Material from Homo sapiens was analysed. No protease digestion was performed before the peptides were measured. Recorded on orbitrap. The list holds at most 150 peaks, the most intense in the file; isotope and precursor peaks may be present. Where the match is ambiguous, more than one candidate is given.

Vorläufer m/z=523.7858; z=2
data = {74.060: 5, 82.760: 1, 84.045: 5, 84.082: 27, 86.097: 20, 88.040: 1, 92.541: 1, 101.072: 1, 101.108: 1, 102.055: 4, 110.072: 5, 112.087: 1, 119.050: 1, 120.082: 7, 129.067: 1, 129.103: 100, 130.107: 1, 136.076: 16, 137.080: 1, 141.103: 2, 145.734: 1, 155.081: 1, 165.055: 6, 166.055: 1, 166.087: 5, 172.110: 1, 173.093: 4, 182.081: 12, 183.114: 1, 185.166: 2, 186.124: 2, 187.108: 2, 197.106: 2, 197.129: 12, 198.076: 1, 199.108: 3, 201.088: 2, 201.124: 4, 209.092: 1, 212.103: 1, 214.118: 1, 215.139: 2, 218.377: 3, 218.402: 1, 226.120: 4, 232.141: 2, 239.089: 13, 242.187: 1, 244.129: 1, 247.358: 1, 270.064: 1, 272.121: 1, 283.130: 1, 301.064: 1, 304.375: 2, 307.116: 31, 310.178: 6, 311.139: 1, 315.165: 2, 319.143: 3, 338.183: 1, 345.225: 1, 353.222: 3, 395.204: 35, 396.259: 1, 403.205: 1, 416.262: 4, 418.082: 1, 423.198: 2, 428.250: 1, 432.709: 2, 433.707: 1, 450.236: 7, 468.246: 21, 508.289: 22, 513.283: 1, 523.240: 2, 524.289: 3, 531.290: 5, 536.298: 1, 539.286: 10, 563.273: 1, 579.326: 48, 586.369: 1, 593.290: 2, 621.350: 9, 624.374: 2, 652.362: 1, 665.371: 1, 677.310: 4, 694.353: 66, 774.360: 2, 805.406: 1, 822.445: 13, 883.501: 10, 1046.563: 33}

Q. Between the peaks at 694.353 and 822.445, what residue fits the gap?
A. With a residue mass of 128.095, lysine (K) matches the gap of 128.092.

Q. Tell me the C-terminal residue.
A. Tyrosine (Y).

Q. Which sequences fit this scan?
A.
1. (-17.03)-QIKDAIGRY (0.99)

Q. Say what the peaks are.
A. y1 at 182.081, y2 at 338.183, y3 at 395.204, y4 at 508.289, y5 at 579.326, y6 at 694.353, y7 at 822.445, b3 at 353.222, b4 at 468.246, b5 at 539.286, b6 at 652.362, b4-18 at 450.236, a1 at 84.045, a2 at 197.129, a6 at 624.374, prec at 1046.563, internal IK at 242.187, internal KD at 244.129, internal KDA at 315.165, internal IKDA at 428.250, imm K-17 at 84.082, imm L/I at 86.097, imm D at 88.040, imm Q at 101.072, imm K at 101.108, imm R-17 at 112.087, imm Y at 136.076, imm Y isotope at 137.080

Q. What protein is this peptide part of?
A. Threonine--tRNA ligase 1, cytoplasmic (TARS1, P26639), residues 547 to 555.

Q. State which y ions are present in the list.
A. y1, y2, y3, y4, y5, y6 and y7.

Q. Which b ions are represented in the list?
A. b3, b4, b5 and b6.

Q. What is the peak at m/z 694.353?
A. m/z 694.353 is y6: the last 6 residues (DAIGRY), charge 1+.